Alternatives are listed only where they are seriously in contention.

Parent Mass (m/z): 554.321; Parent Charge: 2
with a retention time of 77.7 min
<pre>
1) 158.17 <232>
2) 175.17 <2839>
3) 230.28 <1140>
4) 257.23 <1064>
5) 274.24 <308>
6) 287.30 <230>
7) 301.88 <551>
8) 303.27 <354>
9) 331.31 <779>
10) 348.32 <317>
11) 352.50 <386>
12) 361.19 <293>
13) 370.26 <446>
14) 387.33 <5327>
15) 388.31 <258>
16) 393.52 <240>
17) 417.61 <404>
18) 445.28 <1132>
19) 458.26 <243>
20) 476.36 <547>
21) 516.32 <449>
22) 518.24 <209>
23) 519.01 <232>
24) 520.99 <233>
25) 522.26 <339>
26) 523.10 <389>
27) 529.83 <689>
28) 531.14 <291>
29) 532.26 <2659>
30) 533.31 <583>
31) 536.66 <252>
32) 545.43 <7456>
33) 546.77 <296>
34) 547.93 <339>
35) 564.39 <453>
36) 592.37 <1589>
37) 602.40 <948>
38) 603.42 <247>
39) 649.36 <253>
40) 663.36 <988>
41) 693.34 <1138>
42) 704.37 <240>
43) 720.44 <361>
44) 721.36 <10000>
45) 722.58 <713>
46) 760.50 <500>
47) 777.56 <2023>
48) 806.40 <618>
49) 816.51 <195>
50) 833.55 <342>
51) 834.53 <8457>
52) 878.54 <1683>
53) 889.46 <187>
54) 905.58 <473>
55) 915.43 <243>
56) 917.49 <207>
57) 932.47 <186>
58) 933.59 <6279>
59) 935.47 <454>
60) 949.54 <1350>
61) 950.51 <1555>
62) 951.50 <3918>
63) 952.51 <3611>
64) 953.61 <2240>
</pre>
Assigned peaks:
m/z 721.36: b(4)+
m/z 834.53: b(5)+
m/z 545.43: p-H2O++
m/z 933.59: b(6)+
m/z 387.33: y(3)+
m/z 175.17: y(1)+
m/z 777.56: y(6)+
m/z 592.37: b(3)+
m/z 445.28: b(2)+
m/z 257.23: y(2)-NH3+
m/z 663.36: y(5)+
m/z 331.31: b(1)+
m/z 760.50: y(6)-NH3+
m/z 905.58: a(6)+
m/z 564.39: a(3)+
m/z 516.32: y(4)+
m/z 370.26: y(3)-NH3+
m/z 303.27: a(1)+
m/z 274.24: y(2)+
m/z 388.31: y(3)+ isotope
m/z 704.37: b(4)-NH3+
m/z 158.17: y(1)-NH3+
m/z 816.51: b(5)-H2O+
Possible sequences:
1. (tmt)-TNFEIVR (0.99)
Modified residues: a TMT 6/10/11-plex tag on the N-terminus | Matched intensity: 62% | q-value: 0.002 | Protein match: Lactate dehydrogenase (PAPYR_7734, A0ABQ8UGB2) | Stretches of unproven order: none

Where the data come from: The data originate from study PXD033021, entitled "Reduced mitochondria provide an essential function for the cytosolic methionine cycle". The sample analysed here came from Paratrimastix pyriformis. The study maps the subcellular proteome of the free-living anaerobic flagellate Paratrimastix pyriformis, which has reduced mitochondria, using LOPIT. Differential centrifugation fractions were TMT-labelled, pooled into one multiplex and split into high-pH reversed-phase fractions, to assign proteins to organelles including those of one-carbon folate metabolism. Conditions of this sample: material: cells; tmt channels: differential centrifugation subcellular fractions (LOPIT). Enzyme used for proteolysis: trypsin. The peptide ions were fragmented by CID; the mass spectrometer was Orbitrap Fusion. Fragment m/z values are accurate only to about 0.5.